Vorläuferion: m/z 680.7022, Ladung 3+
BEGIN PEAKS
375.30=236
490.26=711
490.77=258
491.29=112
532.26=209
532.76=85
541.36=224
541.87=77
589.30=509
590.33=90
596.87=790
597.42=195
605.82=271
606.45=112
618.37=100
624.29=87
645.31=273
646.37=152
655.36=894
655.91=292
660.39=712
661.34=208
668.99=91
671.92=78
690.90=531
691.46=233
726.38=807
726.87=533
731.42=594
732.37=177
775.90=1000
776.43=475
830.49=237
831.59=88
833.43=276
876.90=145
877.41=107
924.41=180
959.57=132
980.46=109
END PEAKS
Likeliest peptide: (tmtpro)-ALESGAFTEVAAVDSLR (99%)
PTMs: a TMTpro tag on the N-terminus; Molecular formula: C83[13C]7H147N21[15N]2O30; Monoisotopic mass: 2039.0860 Da; Precursor mass error: -0.6 ppm; Share of listed intensity explained: 73%; Backbone bonds with an ion: 10 of 16; Source protein: Putative secreted protein (KY5_2375, A0A291Q7C2); Position in protein: 191-207; Protein's organism: Streptomyces formicae
Marked peaks:
| m/z | ion |
|---|---|
| 375.30 | y3 |
| 490.26 | y4 |
| 532.26 | b8-H2O(2+) |
| 541.36 | b8(2+) |
| 589.30 | y5 |
| 590.33 | y5+i |
| 596.87 | b9-H2O(2+) |
| 605.82 | b9(2+) |
| 618.37 | b3 |
| 655.36 | b10(2+) |
| 660.39 | y6 |
| 661.34 | y6+i |
| 690.90 | b11(2+) |
| 726.38 | b12(2+) |
| 731.42 | y7 |
| 732.37 | y7+i |
| 775.90 | b13(2+) |
| 830.49 | y8 |
| 831.59 | y8+i |
| 833.43 | b6 or b14(2+) |
| 876.90 | b15(2+) |
| 959.57 | y9 |
| 980.46 | b7 |

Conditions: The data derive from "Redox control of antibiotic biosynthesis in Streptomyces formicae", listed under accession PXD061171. Organism: Streptomyces formicae. Sample details: material: whole-cell biomass; medium: SFM agar; time: 5 days growth. The protease used was trypsin. Data were collected with CID fragmentation on Orbitrap Eclipse. Fragment tolerance: 0.5 m/z.